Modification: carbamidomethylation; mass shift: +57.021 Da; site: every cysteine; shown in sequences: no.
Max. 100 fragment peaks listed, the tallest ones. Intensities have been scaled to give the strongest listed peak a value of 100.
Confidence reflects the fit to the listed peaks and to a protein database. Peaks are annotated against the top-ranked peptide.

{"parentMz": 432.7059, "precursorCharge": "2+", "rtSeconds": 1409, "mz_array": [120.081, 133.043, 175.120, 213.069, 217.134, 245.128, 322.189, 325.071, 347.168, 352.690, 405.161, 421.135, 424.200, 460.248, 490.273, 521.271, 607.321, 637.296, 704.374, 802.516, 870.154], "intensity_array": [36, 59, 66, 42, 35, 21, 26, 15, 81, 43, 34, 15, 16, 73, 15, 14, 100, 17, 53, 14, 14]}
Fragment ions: imm. F (120.081), a1 (133.043), y1 (175.120), internal-PF-CO (217.134), internal-PF (245.128), y3 (347.168), y6++ (352.690), b3 (405.161), y4 (460.248), y5 (607.321), y6 (704.374)
Match: CPFIGDR [firm]
Chemical formula: C37H57N11O11S
Theoretical neutral mass: 863.3960 Da
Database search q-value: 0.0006
From protein: DDK kinase regulatory subunit DBF4 (DBF4, P32325)
Protein positions: 307-313
Protein's organism: Saccharomyces cerevisiae
Stretches of unproven order: G5-D6

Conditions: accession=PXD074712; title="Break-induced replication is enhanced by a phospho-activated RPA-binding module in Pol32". Organisms in this study: Escherichia coli and Saccharomyces cerevisiae. Conditions of this sample: material: recombinant Trx-Pol32 RBM (aa 248-264) fusion protein expressed in E. coli; treatment: in vitro kinase reaction with TAP-tagged Cdc7. Digestion enzyme: trypsin. Acquisition: HCD on Orbitrap Exploris 480.